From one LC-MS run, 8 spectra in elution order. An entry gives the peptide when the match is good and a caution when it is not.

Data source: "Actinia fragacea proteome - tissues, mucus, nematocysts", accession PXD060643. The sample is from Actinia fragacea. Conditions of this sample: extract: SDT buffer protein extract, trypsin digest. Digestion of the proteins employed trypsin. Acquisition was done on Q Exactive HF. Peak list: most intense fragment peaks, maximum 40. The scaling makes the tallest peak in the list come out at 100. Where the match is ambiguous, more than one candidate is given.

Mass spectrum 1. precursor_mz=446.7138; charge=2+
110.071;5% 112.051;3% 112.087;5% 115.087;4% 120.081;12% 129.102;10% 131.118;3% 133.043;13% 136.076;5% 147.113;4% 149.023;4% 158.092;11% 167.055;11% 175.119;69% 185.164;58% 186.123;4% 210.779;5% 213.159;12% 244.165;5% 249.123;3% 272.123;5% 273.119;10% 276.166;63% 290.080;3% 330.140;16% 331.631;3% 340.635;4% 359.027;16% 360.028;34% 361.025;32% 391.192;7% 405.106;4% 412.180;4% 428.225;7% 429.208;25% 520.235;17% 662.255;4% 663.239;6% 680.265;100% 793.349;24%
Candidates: {"IVC(+57.02)EDTR": "secure, 98%"}
Annotated peaks:
* 112.09 = Imm-R-17
* 133.04 = Imm-C(cam)
* 158.09 = y1-17
* 175.12 = y1
* 185.16 = a2
* 213.16 = b2
* 276.17 = y2
* 290.08 = int C(+57.02)E
* 331.63 = y5-18(2+)
* 340.64 = y5(2+)
* 391.19 = y3
* 405.11 = int C(+57.02)ED
* 520.24 = y4
* 662.26 = y5-18
* 663.24 = y5-17
* 680.27 = y5

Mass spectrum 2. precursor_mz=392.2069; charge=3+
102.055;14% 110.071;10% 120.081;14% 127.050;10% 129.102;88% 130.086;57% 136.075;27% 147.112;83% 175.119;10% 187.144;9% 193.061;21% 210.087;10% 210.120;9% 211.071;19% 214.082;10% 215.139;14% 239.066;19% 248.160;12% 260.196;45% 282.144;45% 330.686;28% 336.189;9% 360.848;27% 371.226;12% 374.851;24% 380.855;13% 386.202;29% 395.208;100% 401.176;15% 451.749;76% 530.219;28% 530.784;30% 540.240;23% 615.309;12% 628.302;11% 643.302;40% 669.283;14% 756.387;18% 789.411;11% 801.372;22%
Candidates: unidentified

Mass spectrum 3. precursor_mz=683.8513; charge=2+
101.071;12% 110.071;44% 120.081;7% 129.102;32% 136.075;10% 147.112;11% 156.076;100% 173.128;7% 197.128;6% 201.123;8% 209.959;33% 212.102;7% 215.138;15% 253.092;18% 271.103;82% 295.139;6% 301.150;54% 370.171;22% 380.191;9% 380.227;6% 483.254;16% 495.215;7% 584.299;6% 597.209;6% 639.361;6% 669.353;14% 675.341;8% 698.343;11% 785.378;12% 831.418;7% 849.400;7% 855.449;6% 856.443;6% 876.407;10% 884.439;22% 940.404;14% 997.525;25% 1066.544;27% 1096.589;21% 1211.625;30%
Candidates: {"KGDPNSVSVLVDH": "secure, 99%"}
Annotated peaks:
* 110.07 = Imm-H
* 156.08 = y1
* 212.10 = int PN
* 253.09 = y2-18
* 271.10 = y2
* 301.15 = b3
* 370.17 = y3
* 380.19 = b4-18
* 483.25 = y4
* 495.22 = b5-17
* 584.30 = int PNSVSV
* 669.35 = y6
* 675.34 = prec-17(2+)
* 698.34 = b7
* 785.38 = b8
* 855.45 = y8
* 856.44 = a9
* 884.44 = b9
* 997.53 = b10
* 1066.54 = y10
* 1096.59 = b11
* 1211.63 = b12

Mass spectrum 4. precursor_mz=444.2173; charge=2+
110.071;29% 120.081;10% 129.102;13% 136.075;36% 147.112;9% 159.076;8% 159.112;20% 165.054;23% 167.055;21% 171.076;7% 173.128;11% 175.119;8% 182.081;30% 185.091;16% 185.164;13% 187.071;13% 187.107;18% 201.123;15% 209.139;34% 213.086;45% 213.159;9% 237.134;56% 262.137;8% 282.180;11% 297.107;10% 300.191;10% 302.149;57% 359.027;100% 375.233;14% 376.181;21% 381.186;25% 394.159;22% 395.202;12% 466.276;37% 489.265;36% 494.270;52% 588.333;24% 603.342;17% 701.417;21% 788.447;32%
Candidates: {"HVSGIPDY": "secure, 99%"}
Annotated peaks:
* 110.07 = Imm-H
* 136.08 = Imm-Y
* 182.08 = y1
* 209.14 = a2
* 237.13 = b2
* 297.11 = y2
* 381.19 = b4
* 394.16 = y3
* 466.28 = a5
* 494.27 = b5

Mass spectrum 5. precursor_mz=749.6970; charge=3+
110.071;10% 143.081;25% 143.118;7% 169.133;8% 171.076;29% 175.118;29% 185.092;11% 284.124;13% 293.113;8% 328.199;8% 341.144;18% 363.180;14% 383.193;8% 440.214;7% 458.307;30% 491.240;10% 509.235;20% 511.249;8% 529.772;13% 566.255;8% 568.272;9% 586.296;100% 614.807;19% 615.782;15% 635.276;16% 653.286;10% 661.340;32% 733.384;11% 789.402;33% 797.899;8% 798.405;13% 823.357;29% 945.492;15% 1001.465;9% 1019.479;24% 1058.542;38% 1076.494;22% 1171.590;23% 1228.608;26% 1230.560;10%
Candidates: {"GP(+15.99)P(+15.99)GP(+15.99)AGAP(+15.99)GPVGP(+15.99)P(+15.99)GVQGIQGMR": "favoured, 70%"}
Annotated peaks:
* 143.08 = a2
* 171.08 = b2
* 175.12 = y1
* 185.09 = int P(+15.99)A
* 284.12 = b3
* 341.14 = b4
* 363.18 = y3
* 383.19 = int VGP(+15.99)P(+15.99)
* 491.24 = y4
* 511.25 = int P(+15.99)P(+15.99)GVQ
* 529.77 = y10(2+)
* 568.27 = int P(+15.99)P(+15.99)GVQG
* 586.30 = y11(2+)
* 614.81 = y12(2+)
* 635.28 = b8-18
* 653.29 = b8
* 661.34 = y6
* 789.40 = y7
* 797.90 = y16(2+)
* 798.41 = y16(2+) 13C
* 823.36 = b10
* 945.49 = y9
* 1001.47 = b12-18
* 1019.48 = b12
* 1058.54 = y10
* 1076.49 = b13
* 1171.59 = y11
* 1228.61 = y12

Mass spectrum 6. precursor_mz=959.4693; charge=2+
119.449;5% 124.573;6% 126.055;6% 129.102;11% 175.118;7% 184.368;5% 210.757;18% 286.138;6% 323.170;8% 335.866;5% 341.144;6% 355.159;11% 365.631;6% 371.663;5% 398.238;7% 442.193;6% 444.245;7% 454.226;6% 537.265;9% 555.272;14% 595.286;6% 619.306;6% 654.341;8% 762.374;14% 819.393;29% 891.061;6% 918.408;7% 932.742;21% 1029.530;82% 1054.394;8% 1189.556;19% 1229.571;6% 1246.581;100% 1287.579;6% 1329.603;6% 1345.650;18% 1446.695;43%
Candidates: {"IGDSVTVGC(+57.02)PLGPSGSSATR": "uncertain, 40%"}
Annotated peaks:
* 175.12 = y1
* 286.14 = b3
* 355.16 = b4-18
* 454.23 = b5-18
* 555.27 = b6-18
* 595.29 = y12(2+)
* 654.34 = b7-18
* 762.37 = y8
* 819.39 = y9
* 1029.53 = y11
* 1189.56 = y12
* 1246.58 = y13
* 1345.65 = y14
* 1446.70 = y15

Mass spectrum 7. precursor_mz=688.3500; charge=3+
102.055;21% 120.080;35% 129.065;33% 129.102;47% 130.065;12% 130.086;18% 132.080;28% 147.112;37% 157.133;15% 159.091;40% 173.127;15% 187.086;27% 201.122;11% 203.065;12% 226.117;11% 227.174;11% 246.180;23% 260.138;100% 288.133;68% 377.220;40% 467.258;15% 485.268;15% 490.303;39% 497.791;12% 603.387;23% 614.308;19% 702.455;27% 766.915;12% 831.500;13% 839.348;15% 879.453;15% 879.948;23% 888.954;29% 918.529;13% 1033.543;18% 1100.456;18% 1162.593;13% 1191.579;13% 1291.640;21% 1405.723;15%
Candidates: {"TWENKLEEDSEVLLMVK": "secure, 99%"}
Annotated peaks:
* 102.06 = Imm-E
* 129.10 = y1-18
* 130.09 = y1-17
* 147.11 = y1
* 159.09 = Imm-W
* 203.07 = int DS
* 227.17 = int LL
* 246.18 = y2
* 260.14 = a2
* 288.13 = b2
* 377.22 = y3
* 485.27 = int ENKL
* 490.30 = y4
* 603.39 = y5
* 702.46 = y6
* 766.92 = y13(2+)
* 831.50 = y7
* 879.45 = y15-18(2+)
* 879.95 = y15-17(2+)
* 918.53 = y8
* 1162.59 = y10
* 1291.64 = y11

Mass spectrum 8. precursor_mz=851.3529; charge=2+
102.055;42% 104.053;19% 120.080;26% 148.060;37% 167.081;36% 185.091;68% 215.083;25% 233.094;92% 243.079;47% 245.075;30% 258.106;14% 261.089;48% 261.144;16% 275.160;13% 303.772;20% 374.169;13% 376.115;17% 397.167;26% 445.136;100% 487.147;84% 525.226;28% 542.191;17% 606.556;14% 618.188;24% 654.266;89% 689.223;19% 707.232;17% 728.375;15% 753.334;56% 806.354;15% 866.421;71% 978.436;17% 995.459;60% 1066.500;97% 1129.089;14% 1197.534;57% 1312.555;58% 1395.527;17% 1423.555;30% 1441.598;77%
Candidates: no confident match